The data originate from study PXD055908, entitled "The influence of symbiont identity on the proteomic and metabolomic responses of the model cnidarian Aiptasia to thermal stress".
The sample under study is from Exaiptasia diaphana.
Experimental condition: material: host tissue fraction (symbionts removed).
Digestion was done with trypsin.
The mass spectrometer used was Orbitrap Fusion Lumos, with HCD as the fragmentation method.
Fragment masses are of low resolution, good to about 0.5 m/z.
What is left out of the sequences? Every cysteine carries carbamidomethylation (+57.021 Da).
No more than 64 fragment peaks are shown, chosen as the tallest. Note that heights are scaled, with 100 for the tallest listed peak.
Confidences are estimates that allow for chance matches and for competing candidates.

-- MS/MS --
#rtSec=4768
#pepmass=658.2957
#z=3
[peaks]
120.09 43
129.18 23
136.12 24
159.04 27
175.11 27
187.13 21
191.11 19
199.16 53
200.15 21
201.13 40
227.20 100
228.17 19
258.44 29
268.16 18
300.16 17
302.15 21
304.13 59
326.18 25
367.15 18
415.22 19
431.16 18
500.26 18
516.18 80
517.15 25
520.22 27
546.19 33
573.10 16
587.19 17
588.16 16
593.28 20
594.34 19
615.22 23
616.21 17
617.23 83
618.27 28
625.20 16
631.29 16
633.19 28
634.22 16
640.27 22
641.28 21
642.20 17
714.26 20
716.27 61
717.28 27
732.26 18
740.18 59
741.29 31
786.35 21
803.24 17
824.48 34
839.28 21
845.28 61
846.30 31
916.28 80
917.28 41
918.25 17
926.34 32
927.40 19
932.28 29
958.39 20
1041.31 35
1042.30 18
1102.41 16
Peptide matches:
1. AFDDAIADLDSVDEEGYK	very likely, 90%
Modified residues: none
Formula: C85H125N19O35
Precursor mass error: +3.4 ppm
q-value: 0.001
Measured neutral mass: 1971.865 Da
Order not shown by the fragments: A1-A5, A7-L9, G16-K18
Fragment ions: 367.15 is y3; 625.20 is y5; 740.18 is y6; 839.28 is y7; 926.34 is y8; 1041.31 is y9; 520.22 is b5; 633.19 is b6; 932.28 is b9; 617.23 is b12^2+; 431.16 is b4-18; 615.22 is b6-18; 191.11 is a2; 120.09 is imm(F); 136.12 is imm(Y); 741.29 is y6 isotope; 927.40 is y8 isotope; 1042.30 is y9 isotope